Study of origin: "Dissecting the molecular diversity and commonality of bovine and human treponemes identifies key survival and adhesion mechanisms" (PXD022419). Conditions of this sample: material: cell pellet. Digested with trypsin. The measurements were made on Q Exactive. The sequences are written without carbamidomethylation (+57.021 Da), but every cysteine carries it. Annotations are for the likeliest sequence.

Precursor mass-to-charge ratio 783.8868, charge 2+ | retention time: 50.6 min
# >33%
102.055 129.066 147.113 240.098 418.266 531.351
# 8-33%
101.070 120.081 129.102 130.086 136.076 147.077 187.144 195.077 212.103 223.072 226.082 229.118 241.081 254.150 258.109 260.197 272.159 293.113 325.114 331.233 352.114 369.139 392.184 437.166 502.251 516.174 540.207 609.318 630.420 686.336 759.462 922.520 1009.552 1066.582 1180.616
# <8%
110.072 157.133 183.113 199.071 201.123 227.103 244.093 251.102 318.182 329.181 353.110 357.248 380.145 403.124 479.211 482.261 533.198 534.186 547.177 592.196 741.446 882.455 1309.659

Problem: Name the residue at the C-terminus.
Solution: The residue is lysine (K).

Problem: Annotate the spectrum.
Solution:
  147.113 y1
  260.197 y2
  331.233 y3
  418.266 y4
  531.351 y5
  630.420 y6
  759.462 y7
  922.520 y8
  1009.552 y9
  1066.582 y10
  1180.616 y11
  1309.659 y12
  258.109 b2
  129.102 y1-H2O
  130.086 y1-NH3
  741.446 y7-H2O
  240.098 b2-H2O
  241.081 b2-NH3
  369.139 b3-H2O
  540.207 b5-H2O
  102.055 a1
  183.113 internal-LS-H2O
  201.123 internal-LS
  226.082 internal-EN-H2O
  229.118 internal-EV
  244.093 internal-EN
  251.102 internal-SY
  254.150 internal-LSA-H2O
  272.159 internal-LSA
  293.113 internal-YE
  380.145 internal-SYE
  392.184 internal-YEV
  437.166 internal-GSYE
  479.211 internal-SYEV
  101.070 Q immonium
  136.076 Y immonium

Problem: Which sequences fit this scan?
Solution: EQENGSYEVLSAIK
P(correct): 99%

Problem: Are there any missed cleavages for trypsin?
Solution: No site was missed.

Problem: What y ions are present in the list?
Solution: y1, y2, y3, y4, y5, y6, y7, y8, y9, y10, y11 and y12.